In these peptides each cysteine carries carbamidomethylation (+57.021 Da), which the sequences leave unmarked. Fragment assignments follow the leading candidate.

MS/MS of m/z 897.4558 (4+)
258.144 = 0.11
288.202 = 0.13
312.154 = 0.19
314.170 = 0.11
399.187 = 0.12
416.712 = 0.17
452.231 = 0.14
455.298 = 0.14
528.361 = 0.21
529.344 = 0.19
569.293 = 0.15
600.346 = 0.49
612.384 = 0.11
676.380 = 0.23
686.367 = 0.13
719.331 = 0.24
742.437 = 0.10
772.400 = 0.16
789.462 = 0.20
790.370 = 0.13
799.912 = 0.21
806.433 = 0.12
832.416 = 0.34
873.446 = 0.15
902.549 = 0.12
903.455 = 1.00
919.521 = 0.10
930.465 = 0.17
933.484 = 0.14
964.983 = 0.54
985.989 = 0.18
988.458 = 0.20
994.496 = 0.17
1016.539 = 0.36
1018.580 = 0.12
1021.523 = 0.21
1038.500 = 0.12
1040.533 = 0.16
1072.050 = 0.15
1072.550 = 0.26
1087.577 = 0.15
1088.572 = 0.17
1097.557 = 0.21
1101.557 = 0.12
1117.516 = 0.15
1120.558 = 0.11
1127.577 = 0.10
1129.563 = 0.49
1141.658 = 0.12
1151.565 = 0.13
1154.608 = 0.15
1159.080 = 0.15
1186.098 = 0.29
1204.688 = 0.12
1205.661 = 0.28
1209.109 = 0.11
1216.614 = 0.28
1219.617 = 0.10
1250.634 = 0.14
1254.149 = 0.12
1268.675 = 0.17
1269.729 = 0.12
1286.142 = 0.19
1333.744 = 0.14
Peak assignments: 288.202 = y2 +LR; 529.344 = y4 +QL; 676.380 = y5 +M(ox); 789.462 = y6 +I; 902.549 = y7 +L; 1205.661 = y10 +DST; 1333.744 = y11 +K; 964.983 = y16^2+; 1021.523 = y17^2+ +L; 1072.050 = y18^2+ +T; 1129.563 = y19^2+ +D; 1186.098 = y20^2+ +L; 1250.634 = y21^2+ +E; 1286.142 = y22^2+ +A; 455.298 = b5; 832.416 = b8 +FDD; 416.712 = b8^2+; 903.455 = b9 +A; 452.231 = b9^2+; 1016.539 = b10 +I; 1087.577 = b11 +A; 1216.614 = b12 +E; 873.446 = b17^2+; 612.384 = y5-64; 1141.658 = y10-64; 1097.557 = y19-64^2+; 1120.558 = y19-18^2+; 1254.149 = y22-64^2+; 314.170 = internal IAE; 1072.550 = y18^2+ isotope; 1088.572 = b11 isotope
Assignment: LAKAAFDDAIAELDTLSEESYKDSTLIM(ox)QLLR - confident, 99%
Mods: oxidation on M28 | Molecular formula: C157H256N38O55S | Calculated mass: 3585.8124 Da | Explained intensity: 59% | Bond coverage: 18 of 31 | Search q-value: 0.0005

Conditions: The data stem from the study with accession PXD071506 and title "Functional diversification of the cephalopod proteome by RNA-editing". The study's record names Homo sapiens and Doryteuthis pealeii. The enzyme used for digestion was trypsin. Instrument: Orbitrap Exploris 480, HCD.